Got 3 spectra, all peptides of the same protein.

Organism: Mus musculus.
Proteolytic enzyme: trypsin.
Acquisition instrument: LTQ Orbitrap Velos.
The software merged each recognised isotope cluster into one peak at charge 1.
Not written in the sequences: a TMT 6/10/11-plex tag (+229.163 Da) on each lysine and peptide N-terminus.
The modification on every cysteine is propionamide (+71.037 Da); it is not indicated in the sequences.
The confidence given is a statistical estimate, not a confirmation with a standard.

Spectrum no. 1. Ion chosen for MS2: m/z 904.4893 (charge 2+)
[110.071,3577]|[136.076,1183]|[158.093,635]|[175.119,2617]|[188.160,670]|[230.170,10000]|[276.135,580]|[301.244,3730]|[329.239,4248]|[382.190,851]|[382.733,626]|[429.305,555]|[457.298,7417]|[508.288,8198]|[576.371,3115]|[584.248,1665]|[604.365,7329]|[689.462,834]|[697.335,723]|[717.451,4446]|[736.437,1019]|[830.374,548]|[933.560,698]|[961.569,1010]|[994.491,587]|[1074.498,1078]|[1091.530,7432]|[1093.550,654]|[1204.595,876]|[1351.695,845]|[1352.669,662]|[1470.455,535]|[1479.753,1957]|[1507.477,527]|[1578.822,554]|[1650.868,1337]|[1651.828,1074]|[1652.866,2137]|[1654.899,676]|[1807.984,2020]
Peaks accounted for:
immonium H: 110.071
immonium Y: 136.076
y1-NH3: 158.093
y1: 175.119
intact tag: 230.170
QF internal: 276.135
a1: 301.244
b1: 329.239
PFH internal: 382.190
a2: 429.305
b2: 457.298
y4: 508.288
a3: 576.371
PFHSD internal: 584.248
b3: 604.365
PFHSDL internal: 697.335
b4: 717.451
y7-NH3: 830.374
b6: 961.569
y8: 994.491
y9-NH3: 1074.498
y9: 1091.530
y10: 1204.595
y11: 1351.695
y12: 1479.753
precursor: 1807.984
Candidate sequences:
1) VQFIPFHSDLGYR, probability 0.99

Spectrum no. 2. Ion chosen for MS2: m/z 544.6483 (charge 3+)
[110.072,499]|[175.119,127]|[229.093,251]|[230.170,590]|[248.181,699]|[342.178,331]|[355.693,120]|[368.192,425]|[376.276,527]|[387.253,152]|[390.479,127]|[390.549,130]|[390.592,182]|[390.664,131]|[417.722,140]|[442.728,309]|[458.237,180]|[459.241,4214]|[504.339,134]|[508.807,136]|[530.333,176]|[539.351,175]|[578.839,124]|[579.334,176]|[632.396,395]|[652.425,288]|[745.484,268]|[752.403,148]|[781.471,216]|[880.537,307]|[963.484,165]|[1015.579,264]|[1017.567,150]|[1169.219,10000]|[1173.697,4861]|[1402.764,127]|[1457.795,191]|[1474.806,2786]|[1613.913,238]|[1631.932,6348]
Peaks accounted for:
immonium H: 110.072
intact tag: 230.170
b5-NH3++: 368.192
y1: 376.276
b6-NH3++: 417.722
b3: 459.241
y7-NH3++: 578.839
y3: 652.425
b5: 752.403
y4: 781.471
y5: 880.537
b7-NH3: 963.484
y7: 1173.697
precursor: 1631.932
Candidate sequences:
1) GGDHRVELYK, probability 0.95

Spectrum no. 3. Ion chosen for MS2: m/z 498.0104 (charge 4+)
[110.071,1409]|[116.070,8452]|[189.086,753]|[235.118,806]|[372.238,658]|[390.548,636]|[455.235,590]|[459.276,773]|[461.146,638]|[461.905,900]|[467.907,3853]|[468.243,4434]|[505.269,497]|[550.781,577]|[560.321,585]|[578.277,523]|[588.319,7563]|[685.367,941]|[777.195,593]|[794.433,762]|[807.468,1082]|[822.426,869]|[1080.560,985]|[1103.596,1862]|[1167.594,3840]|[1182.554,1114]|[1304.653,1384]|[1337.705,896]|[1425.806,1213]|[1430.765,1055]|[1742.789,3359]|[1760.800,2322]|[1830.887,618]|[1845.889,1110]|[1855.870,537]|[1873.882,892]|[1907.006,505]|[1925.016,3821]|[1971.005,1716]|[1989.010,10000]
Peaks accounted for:
immonium H: 110.071
b7++: 455.235
b3: 459.276
y11+++: 467.907
y11+++ M+1: 468.243
y7++: 505.269
a4: 560.321
b4: 588.319
b5: 685.367
a6: 794.433
y5: 807.468
b6: 822.426
y8: 1080.560
y9-CH4SO: 1103.596
y9: 1167.594
b10: 1182.554
y10: 1304.653
y11-CH4SO: 1337.705
precursor: 1989.010
Candidate sequences:
1) GTAEPHSASDAGM[Oxidation]KR, probability 0.99

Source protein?
Lysophosphatidylserine lipase ABHD12 (Abhd12, Q99LR1).

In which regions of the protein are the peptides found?
GTAEPHSASDAGMKR (46-60), GGDHRVELYK (182-191), VQFIPFHSDLGYR (359-371).

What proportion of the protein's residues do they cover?
Sequence coverage: 38/398 residues, 10%.